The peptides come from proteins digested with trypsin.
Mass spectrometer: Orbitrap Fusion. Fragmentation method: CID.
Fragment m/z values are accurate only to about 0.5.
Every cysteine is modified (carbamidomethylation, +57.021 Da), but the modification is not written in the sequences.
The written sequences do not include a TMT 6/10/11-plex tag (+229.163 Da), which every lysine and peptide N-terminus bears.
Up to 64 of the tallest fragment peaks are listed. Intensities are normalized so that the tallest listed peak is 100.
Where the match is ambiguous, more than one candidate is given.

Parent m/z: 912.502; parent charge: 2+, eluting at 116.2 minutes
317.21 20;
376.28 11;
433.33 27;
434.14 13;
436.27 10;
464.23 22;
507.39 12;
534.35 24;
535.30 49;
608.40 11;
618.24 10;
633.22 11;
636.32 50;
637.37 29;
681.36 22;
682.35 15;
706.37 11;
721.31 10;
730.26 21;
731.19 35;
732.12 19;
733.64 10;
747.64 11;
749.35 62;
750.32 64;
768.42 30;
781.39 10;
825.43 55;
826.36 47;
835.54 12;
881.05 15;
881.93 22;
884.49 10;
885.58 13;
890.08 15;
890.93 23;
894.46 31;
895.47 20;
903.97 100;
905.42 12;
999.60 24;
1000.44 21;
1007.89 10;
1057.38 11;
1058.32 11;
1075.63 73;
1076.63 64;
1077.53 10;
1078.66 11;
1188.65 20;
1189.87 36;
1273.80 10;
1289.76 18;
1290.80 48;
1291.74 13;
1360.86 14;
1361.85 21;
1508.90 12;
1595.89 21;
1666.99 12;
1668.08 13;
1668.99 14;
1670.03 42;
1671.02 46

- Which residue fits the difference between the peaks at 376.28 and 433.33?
  They sit 57.05 apart, and that matches glycine (G) (residue mass 57.02).

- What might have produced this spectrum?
  SFATLYSGSFTGK
Confidence in the match: firm, 99%

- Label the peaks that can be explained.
  317.21 = b1 | 376.28 = y1 | 433.33 = y2 | 436.27 = a2 | 464.23 = b2 | 507.39 = a3 | 534.35 = y3 | 535.30 = b3 | 608.40 = a4 | 618.24 = b4-H2O | 636.32 = b4 | 681.36 = y4 | 749.35 = b5 | 768.42 = y5 | 825.43 = y6 | 884.49 = a6 | 894.46 = b6-H2O | 903.97 = prec-H2O++ | 999.60 = b7 | 1075.63 = y8 | 1188.65 = y9 | 1289.76 = y10 | 1290.80 = b10 | 1291.74 = b10 iso1

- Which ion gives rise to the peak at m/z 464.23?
  The peak at m/z 464.23 is assigned to b2, which represents the first 2 residues (SF), charge 1+.

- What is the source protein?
  Narbonolide/10-deoxymethynolide synthase PikA1 (PAPYR_8948, A0ABQ8U9J5), residues 12523 to 12535.

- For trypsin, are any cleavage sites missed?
  Zero missed sites.